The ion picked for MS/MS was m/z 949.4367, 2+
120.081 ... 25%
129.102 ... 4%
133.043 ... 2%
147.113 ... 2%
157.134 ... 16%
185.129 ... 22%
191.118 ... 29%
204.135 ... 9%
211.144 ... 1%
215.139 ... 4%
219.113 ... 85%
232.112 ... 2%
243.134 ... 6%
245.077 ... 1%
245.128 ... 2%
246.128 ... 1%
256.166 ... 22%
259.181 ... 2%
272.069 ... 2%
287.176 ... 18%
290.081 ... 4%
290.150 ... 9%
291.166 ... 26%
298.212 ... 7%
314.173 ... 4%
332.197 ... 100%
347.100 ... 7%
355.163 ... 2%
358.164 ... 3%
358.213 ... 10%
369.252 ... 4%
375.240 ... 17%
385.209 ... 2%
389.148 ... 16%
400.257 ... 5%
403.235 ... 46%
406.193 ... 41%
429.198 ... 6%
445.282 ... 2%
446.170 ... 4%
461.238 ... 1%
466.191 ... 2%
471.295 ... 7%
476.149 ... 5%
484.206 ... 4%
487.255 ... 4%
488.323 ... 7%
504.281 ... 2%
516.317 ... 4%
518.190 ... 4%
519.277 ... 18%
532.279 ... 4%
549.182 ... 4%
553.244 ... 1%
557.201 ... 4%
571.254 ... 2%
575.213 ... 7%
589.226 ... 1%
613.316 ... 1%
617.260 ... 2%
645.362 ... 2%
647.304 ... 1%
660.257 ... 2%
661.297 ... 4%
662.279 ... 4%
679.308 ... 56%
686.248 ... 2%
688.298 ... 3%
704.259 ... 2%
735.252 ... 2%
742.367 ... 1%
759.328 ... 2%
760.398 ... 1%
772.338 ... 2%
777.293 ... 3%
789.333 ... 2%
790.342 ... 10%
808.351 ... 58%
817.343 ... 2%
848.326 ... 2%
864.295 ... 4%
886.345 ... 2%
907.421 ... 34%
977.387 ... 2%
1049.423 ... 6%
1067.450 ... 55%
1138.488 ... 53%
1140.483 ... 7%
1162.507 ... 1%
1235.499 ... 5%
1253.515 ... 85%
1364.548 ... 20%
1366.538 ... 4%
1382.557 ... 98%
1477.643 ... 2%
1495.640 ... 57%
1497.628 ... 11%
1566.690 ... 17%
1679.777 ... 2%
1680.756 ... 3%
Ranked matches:
1) FALALEDAC(+57.02)VEC(+57.02)IDSGK [99%]
Formula: C80H128N20O29S2
Monoisotopic mass: 1896.8598 Da
Intensity explained: 87%
Bonds covered: 15 of 16
Explained peaks: 332.197: b3 | 1382.557: y12 | 1253.515: y11 | 219.113: b2 | 808.351: y7 | 1495.640: y13 | 679.308: y6 | 1067.450: y9 | 1138.488: y10 | 403.235: b4 | 406.193: y4 | 907.421: y8 | 191.118: a2 | 291.166: y3 | 120.081: imm. F | 185.129: internal AL | 256.166: internal ALA | 1364.548: y12-18 | 519.277: y5 | 1566.690: y14 | 375.240: a4 | 389.148: internal C(+57.02)VE | 157.134: internal AL-28 | 790.342: y7-18 | 204.135: y2 | 347.100: internal DAC(+57.02) | 488.323: a5 | 298.212: internal LAL | 429.198: internal ALED | 243.134: internal LE | 1235.499: y11-18 | 516.317: b5 | 661.297: y6-18 | 290.081: internal EC(+57.02) | 314.173: internal ALE | 446.170: internal DAC(+57.02)V | 662.279: y6-17 | 549.182: internal C(+57.02)VEC(+57.02) | 215.139: internal LE-28 | 129.102: y1-18 | 518.190: internal EC(+57.02)ID | 369.252: internal ALAL | 358.164: internal LED | 147.113: y1 | 133.043: imm. C(cam) | 645.362: b6 | 1477.643: y13-18 | 272.069: internal EC(+57.02)-18 | 1679.777: y15 | 245.077: internal ED

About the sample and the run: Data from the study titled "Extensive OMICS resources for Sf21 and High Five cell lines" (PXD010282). The study covers Spodoptera frugiperda and Trichoplusia ni. The protein sample was treated with trypsin for digestion. The software merged each recognised isotope cluster into one peak at charge 1.